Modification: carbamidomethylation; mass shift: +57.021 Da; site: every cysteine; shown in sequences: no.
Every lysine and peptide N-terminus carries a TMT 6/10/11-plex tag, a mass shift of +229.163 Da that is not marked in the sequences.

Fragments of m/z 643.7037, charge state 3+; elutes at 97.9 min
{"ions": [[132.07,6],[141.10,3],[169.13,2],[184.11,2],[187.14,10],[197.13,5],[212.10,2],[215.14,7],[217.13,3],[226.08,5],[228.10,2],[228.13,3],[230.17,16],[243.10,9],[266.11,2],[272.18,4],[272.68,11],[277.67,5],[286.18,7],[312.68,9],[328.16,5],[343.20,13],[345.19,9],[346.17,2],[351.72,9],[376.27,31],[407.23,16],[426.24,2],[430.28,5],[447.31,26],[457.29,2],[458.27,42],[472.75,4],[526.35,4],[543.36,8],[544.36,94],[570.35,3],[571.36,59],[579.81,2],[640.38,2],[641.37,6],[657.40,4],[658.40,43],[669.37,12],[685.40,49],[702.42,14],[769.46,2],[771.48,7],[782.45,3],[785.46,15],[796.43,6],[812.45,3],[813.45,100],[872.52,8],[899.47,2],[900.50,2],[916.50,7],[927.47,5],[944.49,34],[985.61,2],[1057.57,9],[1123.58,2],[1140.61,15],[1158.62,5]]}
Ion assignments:
184.11 → NP-CO internal
187.14 → LT-CO internal
197.13 → LT-H2O internal
212.10 → NP internal
215.14 → LT internal
228.13 → IN internal
230.17 → intact tag
243.10 → NQ internal
272.68 → y3 2+
328.16 → MLT-H2O internal
345.19 → b1
346.17 → MLT internal
376.27 → y1
430.28 → a2
447.31 → y2
458.27 → b2
526.35 → y3-H2O
543.36 → a3
544.36 → y3
571.36 → b3
640.38 → y4-H2O
641.37 → y4-NH3
657.40 → a4
658.40 → y4
685.40 → b4
771.48 → y5
785.46 → a5
796.43 → b5-NH3
813.45 → b5
872.52 → y6
916.50 → a6
927.47 → b6-NH3
944.49 → b6
985.61 → y7
1057.57 → b7
1140.61 → b8-H2O
1158.62 → b8
Possible sequences:
1. N(+0.98)LINQMLTINPAK	secure
Monoisotopic mass: 1928.1171 Da | Precursor error: -14.4 ppm | Share of listed intensity explained: 83% | Cleavages seen: 12 of 12 | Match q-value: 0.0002 | Observed mass: 1928.089 Da

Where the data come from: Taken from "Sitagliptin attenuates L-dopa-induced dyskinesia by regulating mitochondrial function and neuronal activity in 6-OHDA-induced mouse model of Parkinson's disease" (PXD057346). The sample is from Mus musculus. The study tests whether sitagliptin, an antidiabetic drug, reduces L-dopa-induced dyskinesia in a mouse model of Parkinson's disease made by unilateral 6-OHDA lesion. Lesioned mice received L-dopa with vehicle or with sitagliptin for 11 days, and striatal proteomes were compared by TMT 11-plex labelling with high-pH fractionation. Sample details: run type: fraction series; material: striatum; mixed conditions: vehicle + L-dopa and sitagliptin + L-dopa; fraction: fraction 05. The proteins were cleaved with trypsin. Setup: Orbitrap Exploris 240, HCD.